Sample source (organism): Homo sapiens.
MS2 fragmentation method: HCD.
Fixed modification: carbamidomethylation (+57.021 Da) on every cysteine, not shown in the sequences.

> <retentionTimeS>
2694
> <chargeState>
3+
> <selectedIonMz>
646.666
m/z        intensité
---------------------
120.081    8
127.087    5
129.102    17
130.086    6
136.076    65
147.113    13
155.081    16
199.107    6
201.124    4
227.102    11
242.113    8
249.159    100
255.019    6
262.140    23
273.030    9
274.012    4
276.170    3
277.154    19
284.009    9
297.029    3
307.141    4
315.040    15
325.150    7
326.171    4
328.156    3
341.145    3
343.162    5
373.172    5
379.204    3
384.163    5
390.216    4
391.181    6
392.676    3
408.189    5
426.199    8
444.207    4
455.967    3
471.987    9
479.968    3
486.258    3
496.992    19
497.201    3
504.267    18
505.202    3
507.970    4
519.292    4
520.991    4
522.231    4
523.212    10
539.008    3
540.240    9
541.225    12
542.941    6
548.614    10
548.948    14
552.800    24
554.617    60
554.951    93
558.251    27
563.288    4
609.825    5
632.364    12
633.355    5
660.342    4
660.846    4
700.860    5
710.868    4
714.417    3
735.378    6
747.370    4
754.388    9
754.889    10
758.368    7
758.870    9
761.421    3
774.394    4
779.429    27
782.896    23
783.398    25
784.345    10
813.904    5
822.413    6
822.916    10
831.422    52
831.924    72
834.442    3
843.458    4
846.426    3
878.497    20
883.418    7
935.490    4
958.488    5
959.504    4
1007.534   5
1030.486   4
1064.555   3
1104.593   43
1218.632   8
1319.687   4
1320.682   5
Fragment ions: 120.08: imm F, 127.09: internal PG-CO, 129.10: y1-H2O+, 130.09: y1-NH3+, 136.08: imm Y, 147.11: y1+, 155.08: internal PG, 199.11: internal PE-CO, 227.10: internal PE, 242.11: internal PGS, 249.16: a2+, 262.14: y2+, 276.17: internal FK, 277.15: b2+, 326.17: internal PEV, 341.15: internal NPE, 343.16: internal PGST, 373.17: y3-H2O+, 390.22: y6++, 391.18: y3+, 444.21: internal PGSTT, 486.26: y4-H2O+, 504.27: y4+, 552.80: y9++, 554.62: y15+++, 554.95: y15+++ 13C, 558.25: internal PGSTTN, 609.83: y10++, 632.36: y5+, 660.34: y11++, 660.85: y11++ 13C, 710.87: y12++, 714.42: internal PEVFKL, 754.39: y13++, 754.89: y13++ 13C, 761.42: y6-H2O+, 779.43: y6+, 782.90: y14++, 783.40: y14++ 13C, 822.41: y15-H2O++, 822.92: y15-NH3++, 831.42: y15++, 831.92: y15++ 13C, 878.50: y7+, 1007.53: y8+, 1104.59: y9+, 1218.63: y10+, 1319.69: y11+, 1320.68: y11+ 13C
Sequence: YIPGSTTNPEVFKLEDK
Confidence: 0.99
Molecular formula: C88H136N20O29
Share of listed intensity explained: 75%
Taxon: Homo sapiens
Precursor neutral mass: 1936.976 Da
Order not fixed by the main ion series: Y1-I2